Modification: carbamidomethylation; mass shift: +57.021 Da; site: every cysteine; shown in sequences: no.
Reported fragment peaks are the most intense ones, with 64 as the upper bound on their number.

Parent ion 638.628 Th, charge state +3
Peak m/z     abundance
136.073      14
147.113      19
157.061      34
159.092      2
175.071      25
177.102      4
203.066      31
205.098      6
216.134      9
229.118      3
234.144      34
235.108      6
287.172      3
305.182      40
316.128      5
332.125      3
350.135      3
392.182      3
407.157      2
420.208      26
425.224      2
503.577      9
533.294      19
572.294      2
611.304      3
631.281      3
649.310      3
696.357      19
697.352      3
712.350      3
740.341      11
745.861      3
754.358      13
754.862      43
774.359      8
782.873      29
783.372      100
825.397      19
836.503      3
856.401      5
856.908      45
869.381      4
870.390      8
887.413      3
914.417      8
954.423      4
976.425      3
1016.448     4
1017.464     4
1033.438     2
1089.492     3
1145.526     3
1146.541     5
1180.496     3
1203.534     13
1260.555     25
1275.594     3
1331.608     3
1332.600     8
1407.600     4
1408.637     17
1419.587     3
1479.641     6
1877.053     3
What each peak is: y1 +K = 147.11, y2 +S = 234.14, y3 +A = 305.18, y4 +D = 420.21, y5 +L = 533.29, y6 +Y = 696.36, y7 +E = 825.40, y12++ = 754.36, y13++ +G = 782.87, y14++ +F = 856.40, b2 +SD = 203.07, b3 +F = 350.14, b4 +G = 407.16, b7 +PNR = 774.36, y2-H2O = 216.13, y3-H2O = 287.17, b3-H2O = 332.13, a2 = 175.07, internal FG-CO = 177.10, internal FG = 205.10, internal LD = 229.12, internal WE = 316.13, internal YLD = 392.18, internal GPNR = 425.22, Imm-W = 159.09
Candidates, best first: {"SDFGPNRWEEYLDASK": "high, 99%"}
PTMs: none; Molecular formula: C85H120N22O29; Matched intensity: 44%; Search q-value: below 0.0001; Order taken from the database: S1-D2, P5-R7, W8-E9

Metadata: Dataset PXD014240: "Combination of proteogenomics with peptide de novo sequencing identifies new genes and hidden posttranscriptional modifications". The analysed material came from Sordaria macrospora. Digestion enzyme: trypsin.